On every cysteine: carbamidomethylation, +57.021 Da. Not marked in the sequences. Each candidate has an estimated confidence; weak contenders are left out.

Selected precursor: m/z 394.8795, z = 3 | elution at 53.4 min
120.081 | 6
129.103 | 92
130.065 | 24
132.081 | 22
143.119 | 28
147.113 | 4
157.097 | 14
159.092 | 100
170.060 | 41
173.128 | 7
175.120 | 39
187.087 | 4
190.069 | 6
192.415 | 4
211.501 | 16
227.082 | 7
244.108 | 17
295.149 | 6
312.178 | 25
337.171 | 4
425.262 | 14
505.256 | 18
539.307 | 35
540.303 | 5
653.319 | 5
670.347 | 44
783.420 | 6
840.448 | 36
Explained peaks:
175.12: y1+ +R
312.18: y2+ +H
425.26: y3+ +I
539.31: y4+ +N
670.35: y5+ +M
783.42: y6+ +L
840.45: y7+ +G
157.10: b2+ +GV
295.15: y2-NH3+
653.32: y5-NH3+
505.26: y8-NH3++
129.10: a2+
244.11: internal WG
159.09: imm(W)
Best hit: GVWGLMNIHR, almost certain
Theoretical neutral mass: 1181.6128 Da; Error: +3.3 ppm; Protein: Hypothetical cytochrome b561 (BruAb2_0199, Q579P1); Location: 70-79; Organism: Brucella abortus; Neutral mass: 1181.617 Da; Order not fixed by the main ion series: G1-V2

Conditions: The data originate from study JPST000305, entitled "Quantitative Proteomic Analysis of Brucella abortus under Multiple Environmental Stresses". Source organism: Brucella abortus. Experimental condition: strain: 104-M; material: cells. Proteolysis: trypsin. The instrument was Q Exactive.